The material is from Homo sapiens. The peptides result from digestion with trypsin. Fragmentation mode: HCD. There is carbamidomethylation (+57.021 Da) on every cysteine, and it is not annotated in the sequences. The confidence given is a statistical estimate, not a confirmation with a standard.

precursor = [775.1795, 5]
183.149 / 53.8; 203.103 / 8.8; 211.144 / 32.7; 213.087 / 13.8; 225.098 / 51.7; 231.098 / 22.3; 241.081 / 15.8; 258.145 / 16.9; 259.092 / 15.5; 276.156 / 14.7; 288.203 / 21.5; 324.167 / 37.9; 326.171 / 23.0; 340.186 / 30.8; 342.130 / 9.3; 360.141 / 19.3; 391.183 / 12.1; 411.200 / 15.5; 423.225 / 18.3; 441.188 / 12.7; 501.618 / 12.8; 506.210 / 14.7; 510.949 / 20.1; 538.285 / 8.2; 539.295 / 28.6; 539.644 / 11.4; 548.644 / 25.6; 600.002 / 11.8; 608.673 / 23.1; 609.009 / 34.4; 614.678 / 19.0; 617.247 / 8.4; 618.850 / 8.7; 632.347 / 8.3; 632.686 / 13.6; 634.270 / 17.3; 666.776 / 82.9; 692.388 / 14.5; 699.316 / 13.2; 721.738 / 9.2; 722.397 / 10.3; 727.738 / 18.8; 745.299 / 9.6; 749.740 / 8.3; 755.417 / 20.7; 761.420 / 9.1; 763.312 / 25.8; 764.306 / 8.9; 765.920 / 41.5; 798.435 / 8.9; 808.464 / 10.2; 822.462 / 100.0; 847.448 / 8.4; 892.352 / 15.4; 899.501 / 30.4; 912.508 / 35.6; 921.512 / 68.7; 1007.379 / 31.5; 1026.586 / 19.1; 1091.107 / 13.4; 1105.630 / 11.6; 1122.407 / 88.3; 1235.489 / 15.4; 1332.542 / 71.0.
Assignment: SHVSKPPLRPHFFIPTPLETEEPIDDEEQDDEK
Conf.: 99%
Alternatives: none
PTMs: none; Error: +0.6 ppm; Backbone bonds with an ion: 22 of 32; Measured neutral mass: 3870.861 Da
Peak annotations: 276.16 is y_2 | 391.18 is y_3 | 506.21 is y_4 | 634.27 is y_5 | 763.31 is y_6 | 892.35 is y_7 | 1007.38 is y_8 | 1122.41 is y_9 | 1235.49 is y_10 | 1332.54 is y_11 | 666.78 is y_11²⁺ | 225.10 is b_2 | 324.17 is b_3 | 411.20 is b_4 | 539.30 is b_5 | 618.85 is b_11²⁺ | 692.39 is b_12²⁺ | 765.92 is b_13²⁺ | 510.95 is b_13³⁺ | 822.46 is b_14²⁺ | 548.64 is b_14³⁺ | 921.51 is b_16²⁺ | 614.68 is b_16³⁺ | 1026.59 is b_18²⁺ | 1091.11 is b_19²⁺ | 727.74 is b_19³⁺ | 761.42 is b_20³⁺ | 847.45 is b_22³⁺ | 258.15 is y_2-H2O | 617.25 is y_5-NH3 | 745.30 is y_6-H2O | 912.51 is b_16-H2O²⁺ | 183.15 is internal PL-CO | 203.10 is internal ET-CO | 211.14 is internal PL | 213.09 is internal ET-H2O | 231.10 is internal ET | 241.08 is internal EE-H2O | 259.09 is internal EE | 326.17 is internal PID | 340.19 is internal PLE | 342.13 is internal ETE-H2O | 360.14 is internal ETE | 538.29 is internal RPHF | 699.32 is internal PLETEE